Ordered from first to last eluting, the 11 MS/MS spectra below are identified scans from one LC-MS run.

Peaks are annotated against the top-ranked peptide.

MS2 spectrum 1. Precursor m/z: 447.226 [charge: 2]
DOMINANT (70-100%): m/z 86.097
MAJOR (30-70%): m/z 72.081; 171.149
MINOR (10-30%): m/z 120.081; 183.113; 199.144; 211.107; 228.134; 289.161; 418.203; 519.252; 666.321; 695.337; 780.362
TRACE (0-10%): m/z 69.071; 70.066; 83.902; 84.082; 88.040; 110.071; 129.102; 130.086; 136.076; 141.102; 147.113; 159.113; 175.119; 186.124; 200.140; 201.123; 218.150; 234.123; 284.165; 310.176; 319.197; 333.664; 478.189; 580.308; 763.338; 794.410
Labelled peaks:
y1 +R	175.119
y2 +N	289.161
y3 +E	418.203
y4 +T	519.252
y5 +F	666.321
y5^2+	333.664
y6 +N	780.362
b2 +IN	228.134
y6-NH3	763.338
b2-NH3	211.107
a2	200.140
imm. L/I	86.097
imm. F	120.081
Rank 1: INFTENR
Match confidence: 99%
Monoisotopic mass: 892.4403 Da; Intensity explained: 49%; Cleavages seen: 6 of 6; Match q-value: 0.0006

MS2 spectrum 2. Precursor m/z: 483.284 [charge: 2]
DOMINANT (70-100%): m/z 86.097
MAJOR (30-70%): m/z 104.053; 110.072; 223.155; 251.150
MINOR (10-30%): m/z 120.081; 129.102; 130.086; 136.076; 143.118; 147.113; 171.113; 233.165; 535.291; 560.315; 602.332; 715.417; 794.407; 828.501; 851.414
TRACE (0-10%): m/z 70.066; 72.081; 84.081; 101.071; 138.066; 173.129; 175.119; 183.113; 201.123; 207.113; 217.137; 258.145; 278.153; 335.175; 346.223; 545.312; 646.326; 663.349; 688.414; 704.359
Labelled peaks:
y1 +K	147.113
y2 +M	278.153
y3 +G	335.175
y5 +PL	545.312
y6 +G	602.332
y7 +L	715.417
y8 +L	828.501
b2 +HL	251.150
b7	688.414
y1-H2O	129.102
y1-NH3	130.086
b3-H2O	346.223
a2	223.155
LG-CO internal	143.118
LG internal	171.113
imm. P	70.066
imm. K-NH3	84.081
imm. L/I	86.097
imm. M	104.053
imm. H	110.072
Rank 1: HLLGPLGMK
Match confidence: 99%
Monoisotopic mass: 964.5528 Da; Intensity explained: 71%; Cleavages seen: 7 of 8; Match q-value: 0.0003

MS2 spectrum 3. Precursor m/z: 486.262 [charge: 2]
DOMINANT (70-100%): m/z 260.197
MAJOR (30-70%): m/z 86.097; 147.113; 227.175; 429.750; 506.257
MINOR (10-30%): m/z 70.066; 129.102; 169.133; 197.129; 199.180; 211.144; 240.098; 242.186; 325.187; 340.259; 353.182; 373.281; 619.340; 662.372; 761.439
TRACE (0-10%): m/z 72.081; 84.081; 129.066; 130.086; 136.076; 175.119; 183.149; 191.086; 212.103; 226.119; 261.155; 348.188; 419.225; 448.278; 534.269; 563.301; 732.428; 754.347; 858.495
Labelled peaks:
y1 +K	147.113
y2 +N	261.155
y3 +S	348.188
y4 +A	419.225
y5 +S	506.257
y6 +L	619.340
y7 +L	732.428
b2 +(-17.03)-QQ	240.098
b3 +L	353.182
y1-H2O	129.102
y1-NH3	130.086
a2	212.103
a3	325.187
imm. K-NH3	84.081
imm. L/I	86.097
Rank 1: (-17.03)-QQLLSASNK
Match confidence: 99%
Monoisotopic mass: 970.5084 Da; Intensity explained: 38%; Cleavages seen: 7 of 8; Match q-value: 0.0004

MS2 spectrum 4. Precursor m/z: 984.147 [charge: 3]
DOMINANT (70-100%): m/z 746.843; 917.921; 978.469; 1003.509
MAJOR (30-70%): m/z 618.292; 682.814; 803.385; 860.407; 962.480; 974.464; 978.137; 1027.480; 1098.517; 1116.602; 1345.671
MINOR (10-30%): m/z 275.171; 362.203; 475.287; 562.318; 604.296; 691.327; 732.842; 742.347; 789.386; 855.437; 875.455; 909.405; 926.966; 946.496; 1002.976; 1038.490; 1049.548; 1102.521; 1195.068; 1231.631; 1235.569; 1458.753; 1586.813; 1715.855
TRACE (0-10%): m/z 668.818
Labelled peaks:
y3 +GAK	275.171
y4 +S	362.203
y5 +L	475.287
y6 +S	562.318
y9 +QNA	875.455
y10 +A	946.496
y11 +G	1003.509
y12 +L	1116.602
y13 +D	1231.631
y14 +N	1345.671
y15 +L	1458.753
y16 +Q	1586.813
y17 +E	1715.855
y18^2+ +H	926.966
y19^2+ +A	962.480
b6	742.347
b7 +L	855.437
b9 +GD	1027.480
b10 +A	1098.517
b11 +H	1235.569
b11^2+	618.292
b12^2+ +E	682.814
b13^2+ +Q	746.843
b14^2+ +L	803.385
b15^2+ +N	860.407
b16^2+ +D	917.921
b17^2+ +L	974.464
b18^2+ +G	1002.976
b19^2+ +A	1038.490
b20^2+ +Q	1102.521
b22^2+ +NA	1195.068
b16-NH3^2+	909.405
prec-H2O^3+	978.137
prec-NH3^3+	978.469
Rank 1: RQAEQELGDAHEQLNDLGAQNASLSGAK
Match confidence: 99%
Monoisotopic mass: 2949.4177 Da; Intensity explained: 94%; Cleavages seen: 18 of 27; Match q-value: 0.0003

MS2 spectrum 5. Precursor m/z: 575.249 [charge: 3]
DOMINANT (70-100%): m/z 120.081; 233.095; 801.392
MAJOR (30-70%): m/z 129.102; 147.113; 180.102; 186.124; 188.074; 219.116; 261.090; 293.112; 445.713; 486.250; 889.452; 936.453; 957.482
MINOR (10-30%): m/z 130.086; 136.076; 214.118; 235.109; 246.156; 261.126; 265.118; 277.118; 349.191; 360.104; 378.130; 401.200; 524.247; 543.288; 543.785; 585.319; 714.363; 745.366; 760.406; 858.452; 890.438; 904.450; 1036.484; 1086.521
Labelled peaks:
y1 +K	147.113
y3 +AM	349.191
y4 +H	486.250
y5 +V	585.319
y6 +E	714.363
y7 +S	801.392
y7^2+	401.200
y9 +GV	957.482
y10 +E	1086.521
b2 +ME	261.090
y1-H2O	129.102
y1-NH3	130.086
y2-NH3	261.126
a2	233.095
FE internal	277.118
EDD internal	360.104
DDF internal	378.130
imm. F	120.081
Rank 1: MEDDFEGVSEVHAMK
Match confidence: 99%
Monoisotopic mass: 1722.7229 Da; Intensity explained: 54%; Cleavages seen: 9 of 14; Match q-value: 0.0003

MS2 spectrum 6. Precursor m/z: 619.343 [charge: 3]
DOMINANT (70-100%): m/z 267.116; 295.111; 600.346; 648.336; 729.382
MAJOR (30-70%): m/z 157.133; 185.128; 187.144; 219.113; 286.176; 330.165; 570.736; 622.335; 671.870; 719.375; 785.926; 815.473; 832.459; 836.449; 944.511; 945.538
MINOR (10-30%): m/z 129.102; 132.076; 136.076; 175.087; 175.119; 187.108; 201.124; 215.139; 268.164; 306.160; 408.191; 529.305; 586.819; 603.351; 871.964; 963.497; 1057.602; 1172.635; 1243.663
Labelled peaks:
y1 +R	175.119
y5	600.346
y7 +SK	815.473
y8 +E	944.511
y9 +L	1057.602
y9^2+	529.305
y10 +D	1172.635
y10^2+	586.819
y11 +A	1243.663
y11^2+	622.335
y12^2+ +V	671.870
y13^2+ +D	729.382
y14^2+ +L	785.926
y15^2+ +T	836.449
y16^2+ +A	871.964
b2 +LA	185.128
b3 +T	286.176
b3-H2O	268.164
a2	157.133
TL-CO internal	187.144
LS internal	201.124
TL internal	215.139
TLD internal	330.165
Rank 1: LATLDVADLESKPQLSR
Match confidence: 99%
Monoisotopic mass: 1855.0051 Da; Intensity explained: 57%; Cleavages seen: 12 of 16; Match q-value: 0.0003

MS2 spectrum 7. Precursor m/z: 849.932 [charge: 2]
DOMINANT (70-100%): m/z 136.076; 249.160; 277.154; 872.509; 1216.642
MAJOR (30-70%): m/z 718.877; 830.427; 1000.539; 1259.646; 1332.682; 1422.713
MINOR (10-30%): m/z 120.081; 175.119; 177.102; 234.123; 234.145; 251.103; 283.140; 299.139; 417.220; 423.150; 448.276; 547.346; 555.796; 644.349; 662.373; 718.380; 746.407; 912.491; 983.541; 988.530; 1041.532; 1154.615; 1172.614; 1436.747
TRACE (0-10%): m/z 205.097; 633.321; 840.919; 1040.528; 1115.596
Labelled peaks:
y2 +SK	234.145
y4 +TL	448.276
y5 +V	547.346
y6 +D	662.373
y8 +PL	872.509
y10 +DQ	1115.596
y11 +G	1172.614
y12 +S	1259.646
y13 +Y	1422.713
b2 +IY	277.154
y9-NH3	983.541
y11-H2O	1154.615
a2	249.160
YS internal	251.103
YSGD internal	423.150
imm. Y	136.076
Rank 1: IYYSGDQPLDVTLSK
Match confidence: 99%
Monoisotopic mass: 1697.8512 Da; Intensity explained: 50%; Cleavages seen: 9 of 14; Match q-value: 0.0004

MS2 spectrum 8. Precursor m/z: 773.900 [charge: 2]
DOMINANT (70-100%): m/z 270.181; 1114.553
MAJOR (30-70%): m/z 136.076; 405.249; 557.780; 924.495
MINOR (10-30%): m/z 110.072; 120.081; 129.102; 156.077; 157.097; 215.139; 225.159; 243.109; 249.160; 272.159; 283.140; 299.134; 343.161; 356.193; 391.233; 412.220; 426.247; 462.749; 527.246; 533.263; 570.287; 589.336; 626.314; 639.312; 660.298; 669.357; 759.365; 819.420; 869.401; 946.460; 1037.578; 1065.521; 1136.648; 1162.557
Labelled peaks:
y1 +H	156.077
y2 +S	243.109
y3 +L	356.193
y5 +DV	570.287
y6 +V	669.357
y8 +NY	946.460
y10 +PA	1114.553
y10^2+	557.780
y11^2+ +Y	639.312
b2 +VG	157.097
b3 +L	270.181
a2	129.102
PAN internal	283.140
PANYVD internal	660.298
imm. H	110.072
imm. Y	136.076
Rank 1: VGLYPANYVDVLSH
Match confidence: 99%
Monoisotopic mass: 1545.7827 Da; Intensity explained: 49%; Cleavages seen: 9 of 13; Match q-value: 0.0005

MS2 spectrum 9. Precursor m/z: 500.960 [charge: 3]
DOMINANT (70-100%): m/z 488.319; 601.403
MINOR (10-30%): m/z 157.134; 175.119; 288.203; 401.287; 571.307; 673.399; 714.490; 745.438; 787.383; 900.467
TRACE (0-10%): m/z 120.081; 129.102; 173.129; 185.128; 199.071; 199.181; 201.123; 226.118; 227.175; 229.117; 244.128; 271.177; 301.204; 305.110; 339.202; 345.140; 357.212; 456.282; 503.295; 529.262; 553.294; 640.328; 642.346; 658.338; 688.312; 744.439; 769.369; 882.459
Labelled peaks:
y1 +R	175.119
y2 +L	288.203
y3 +I	401.287
y4 +S	488.319
y5 +L	601.403
y5^2+	301.204
y6 +I	714.490
b2 +DK	244.128
b3 +L	357.212
b4 +V	456.282
b5 +D	571.307
b6 +S	658.338
b7 +E	787.383
b8 +I	900.467
y2-NH3	271.177
b2-H2O	226.118
b3-H2O	339.202
b5-H2O	553.294
b6-H2O	640.328
b7-H2O	769.369
b8-H2O	882.459
LS-CO internal	173.129
IL-CO internal	199.181
LS internal	201.123
IL internal	227.175
Rank 1: DKLVDSEILSILR
Match confidence: 99%
Monoisotopic mass: 1499.8559 Da; Intensity explained: 81%; Cleavages seen: 11 of 12; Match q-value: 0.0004

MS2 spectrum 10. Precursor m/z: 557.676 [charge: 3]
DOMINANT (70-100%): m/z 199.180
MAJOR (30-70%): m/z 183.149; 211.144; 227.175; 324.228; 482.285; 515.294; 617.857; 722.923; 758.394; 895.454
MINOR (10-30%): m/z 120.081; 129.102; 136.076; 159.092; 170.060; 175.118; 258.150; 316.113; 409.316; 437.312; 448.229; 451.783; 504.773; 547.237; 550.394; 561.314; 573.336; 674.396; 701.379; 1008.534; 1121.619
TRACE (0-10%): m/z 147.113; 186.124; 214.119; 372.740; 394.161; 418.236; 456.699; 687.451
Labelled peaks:
y1 +R	175.118
y4 +GSV	418.236
y5 +P	515.294
y5^2+	258.150
y6 +W	701.379
y7 +G	758.394
y8 +H	895.454
y8^2+	448.229
y9 +L	1008.534
y9^2+	504.773
y10 +I	1121.619
y10^2+	561.314
y11^2+ +L	617.857
y12^2+ +L	674.396
y13^2+ +P	722.923
y13^3+	482.285
b2 +IL	227.175
b3 +P	324.228
b4 +L	437.312
b5 +L	550.394
a2	199.180
a4	409.316
LP-CO internal	183.149
LP internal	211.144
PLLILH internal	687.451
imm. W	159.092
Rank 1: ILPLLILHGWPGSVR
Match confidence: 99%
Monoisotopic mass: 1670.0032 Da; Intensity explained: 84%; Cleavages seen: 11 of 14; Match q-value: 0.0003

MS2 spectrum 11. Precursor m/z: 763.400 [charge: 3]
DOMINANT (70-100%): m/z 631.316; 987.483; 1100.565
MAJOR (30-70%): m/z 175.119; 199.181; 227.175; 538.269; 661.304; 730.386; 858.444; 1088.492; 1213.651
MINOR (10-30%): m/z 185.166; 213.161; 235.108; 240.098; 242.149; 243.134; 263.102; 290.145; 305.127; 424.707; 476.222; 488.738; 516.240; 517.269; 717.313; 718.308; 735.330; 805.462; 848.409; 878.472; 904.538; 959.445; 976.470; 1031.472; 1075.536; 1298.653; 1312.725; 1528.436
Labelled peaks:
y1 +R	175.119
y2 +D	290.145
y4 +NL	517.269
y5 +N	631.316
y6 +V	730.386
y7 +Q	858.444
y8 +E	987.483
y9 +I	1100.565
y10 +L	1213.651
y11 +V	1312.725
b2 +FD	263.102
b7	735.330
b8 +I	848.409
b9 +Q	976.470
b10 +V	1075.536
b7-H2O	717.313
b7-NH3	718.308
b9-NH3	959.445
a2	235.108
VL-CO internal	185.166
LI-CO internal	199.181
VL internal	213.161
LI internal	227.175
IQ internal	242.149
IE internal	243.134
Rank 1: FDVNTSAIQVLIEQVNNLDR
Match confidence: 99%
Monoisotopic mass: 2287.1808 Da; Intensity explained: 72%; Cleavages seen: 13 of 19; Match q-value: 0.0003

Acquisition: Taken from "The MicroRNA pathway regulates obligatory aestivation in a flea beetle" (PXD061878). The sample was prepared from Psylliodes chrysocephalus. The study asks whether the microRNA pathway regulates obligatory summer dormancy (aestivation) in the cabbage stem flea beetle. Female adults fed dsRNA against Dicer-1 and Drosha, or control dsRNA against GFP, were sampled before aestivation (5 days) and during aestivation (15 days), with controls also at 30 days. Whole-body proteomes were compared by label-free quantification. Sample conditions: material: whole body, adult females (pool of 4). The digesting enzyme was trypsin. Fragment spectra were generated by HCD and measured on Q Exactive.